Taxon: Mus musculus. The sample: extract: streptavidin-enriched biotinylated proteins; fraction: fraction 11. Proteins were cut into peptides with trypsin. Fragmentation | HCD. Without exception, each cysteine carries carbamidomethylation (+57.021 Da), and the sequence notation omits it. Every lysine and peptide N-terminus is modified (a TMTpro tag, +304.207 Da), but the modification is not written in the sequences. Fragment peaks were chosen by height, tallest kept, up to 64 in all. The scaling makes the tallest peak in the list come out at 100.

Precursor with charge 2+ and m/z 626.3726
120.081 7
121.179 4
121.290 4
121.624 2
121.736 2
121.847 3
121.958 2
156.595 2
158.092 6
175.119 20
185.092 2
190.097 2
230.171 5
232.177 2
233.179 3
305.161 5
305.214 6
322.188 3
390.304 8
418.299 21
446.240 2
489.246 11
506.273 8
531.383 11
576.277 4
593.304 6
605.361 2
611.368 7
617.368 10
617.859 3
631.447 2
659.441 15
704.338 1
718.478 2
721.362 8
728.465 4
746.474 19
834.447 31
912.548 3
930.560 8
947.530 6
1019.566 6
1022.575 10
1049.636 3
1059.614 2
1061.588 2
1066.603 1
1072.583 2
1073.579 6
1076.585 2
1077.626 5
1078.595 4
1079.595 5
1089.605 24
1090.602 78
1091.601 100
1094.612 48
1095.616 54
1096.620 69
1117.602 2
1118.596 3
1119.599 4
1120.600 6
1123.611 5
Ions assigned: 120.081 (imm. F), 158.092 (y1-NH3), 175.119 (y1), 305.161 (y2-NH3), 305.214 (whole tag), 322.188 (y2), 390.304 (a1), 418.299 (b1), 489.246 (y4-NH3), 506.273 (y4), 531.383 (b2), 576.277 (y5-NH3), 593.304 (y5), 617.368 (parent-H2O++), 617.859 (parent-NH3++), 631.447 (a3), 659.441 (b3), 704.338 (y6-NH3), 718.478 (a4), 721.362 (y6), 728.465 (b4-H2O), 746.474 (b4), 834.447 (y7), 912.548 (b6-H2O), 930.560 (b6), 1049.636 (a7), 1059.614 (b7-H2O), 1077.626 (b7)
Best candidate: ILQSPSFR
Confidence in the match: almost certain
Modified residues: only the fixed ones
Chemical formula: C51[13C]7H95N13[15N]2O15
Calculated mass: 1250.7308 Da
Mass error: -0.1 ppm
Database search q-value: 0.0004
Source protein: Beta-adducin (Add2, Q9QYB8)
Position in protein: 57-64
Order taken from the database: P5-S6